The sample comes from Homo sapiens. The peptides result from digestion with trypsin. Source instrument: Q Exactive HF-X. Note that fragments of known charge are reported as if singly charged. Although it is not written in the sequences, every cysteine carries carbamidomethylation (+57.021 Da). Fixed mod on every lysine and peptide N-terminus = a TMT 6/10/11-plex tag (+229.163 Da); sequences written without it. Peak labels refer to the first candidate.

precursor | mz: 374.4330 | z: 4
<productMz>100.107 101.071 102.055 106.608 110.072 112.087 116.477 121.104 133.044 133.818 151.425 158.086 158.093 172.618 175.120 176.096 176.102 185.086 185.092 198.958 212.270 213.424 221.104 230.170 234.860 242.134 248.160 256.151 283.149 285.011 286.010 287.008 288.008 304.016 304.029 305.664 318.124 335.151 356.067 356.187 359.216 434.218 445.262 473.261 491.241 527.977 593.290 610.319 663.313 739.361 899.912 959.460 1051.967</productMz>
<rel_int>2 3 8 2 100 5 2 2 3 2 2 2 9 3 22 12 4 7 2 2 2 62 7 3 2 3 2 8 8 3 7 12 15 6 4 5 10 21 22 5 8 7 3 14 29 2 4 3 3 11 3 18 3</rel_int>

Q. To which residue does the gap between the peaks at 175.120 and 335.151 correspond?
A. Taking the difference yields 160.031, in agreement with cysteine (C) with carbamidomethylation, residue mass 160.031.

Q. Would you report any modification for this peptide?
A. Negative.

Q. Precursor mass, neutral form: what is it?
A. The value is 1493.703 Da, the product of (m/z − 1.00728) and 4.

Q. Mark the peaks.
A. y(1) (175.120) | y(2) (335.151) | y(3) (434.218) | y(4) (491.241) | b(1) (359.216) | b(2) (473.261) | b(3) (610.319) | b(3)^2 (305.664) | b(4) (739.361) | y(1)-NH3 (158.093) | y(2)-NH3 (318.124) | b(3)-NH3 (593.290) | a(2) (445.262) | immonium Q (101.071) | immonium E (102.055) | immonium H (110.072) | immonium R-NH3 (112.087) | immonium C(cam) (133.044) | cleaved tag (230.170)

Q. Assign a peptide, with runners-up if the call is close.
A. ENHEQHGVCR
ID confidence: very strong

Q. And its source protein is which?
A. Isoform 3 of Kallikrein-12 (KLK12, Q9UKR0-3), residues 92 to 101.